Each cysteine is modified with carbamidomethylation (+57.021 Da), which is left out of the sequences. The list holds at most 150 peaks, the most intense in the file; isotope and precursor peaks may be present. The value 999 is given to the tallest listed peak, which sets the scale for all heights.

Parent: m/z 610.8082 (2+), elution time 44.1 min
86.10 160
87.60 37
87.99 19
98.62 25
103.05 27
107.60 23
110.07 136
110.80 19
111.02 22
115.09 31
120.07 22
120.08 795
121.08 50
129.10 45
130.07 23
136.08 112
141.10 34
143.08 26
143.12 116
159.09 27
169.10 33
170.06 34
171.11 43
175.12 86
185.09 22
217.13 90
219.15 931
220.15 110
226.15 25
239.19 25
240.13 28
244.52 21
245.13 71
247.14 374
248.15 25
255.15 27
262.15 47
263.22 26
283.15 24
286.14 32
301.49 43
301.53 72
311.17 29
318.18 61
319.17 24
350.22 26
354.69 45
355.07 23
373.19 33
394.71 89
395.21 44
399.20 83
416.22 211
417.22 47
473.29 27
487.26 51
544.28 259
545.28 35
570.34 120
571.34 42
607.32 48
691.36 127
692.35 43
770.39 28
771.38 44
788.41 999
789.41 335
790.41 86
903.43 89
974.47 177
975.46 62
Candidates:
#1 FVADPFGAPGSR 98%
Modified residues: none | Molecular formula: C56H81N15O16 | Bonds covered: 10 of 11 | Observed mass: 1219.602 Da
Fragment ions: 120.08 (immonium F) | 121.08 (immonium F+i) | 141.10 (AP-CO internal) | 143.12 (VA-CO internal) | 169.10 (AP internal) | 171.11 (VA internal) | 175.12 (y(1)) | 219.15 (a(2)) | 220.15 (a(2)+i) | 245.13 (y(2)-NH3) | 247.14 (b(2)) | 248.15 (b(2)+i) | 262.15 (y(2)) | 286.14 (VAD internal) | 318.18 (b(3)) | 319.17 (y(3)) | 373.19 (PFGA internal) | 394.71 (y(8)^2) | 395.21 (y(8)^2+i) | 399.20 (y(4)-NH3) | 416.22 (y(4)) | 417.22 (y(4)+i) | 487.26 (y(5)) | 544.28 (y(6)) | 545.28 (y(6)+i) | 691.36 (y(7)) | 770.39 (y(8)-H2O) | 771.38 (y(8)-NH3) | 788.41 (y(8)) | 789.41 (y(8)+i) | 790.41 (y(8)+2i) | 903.43 (y(9)) | 974.47 (y(10))

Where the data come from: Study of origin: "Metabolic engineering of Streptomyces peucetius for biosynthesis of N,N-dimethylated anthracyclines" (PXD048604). Species: Streptomyces peucetius subsp. caesius. Protease used: trypsin. Which instrument and fragmentation? Q Exactive HF and HCD.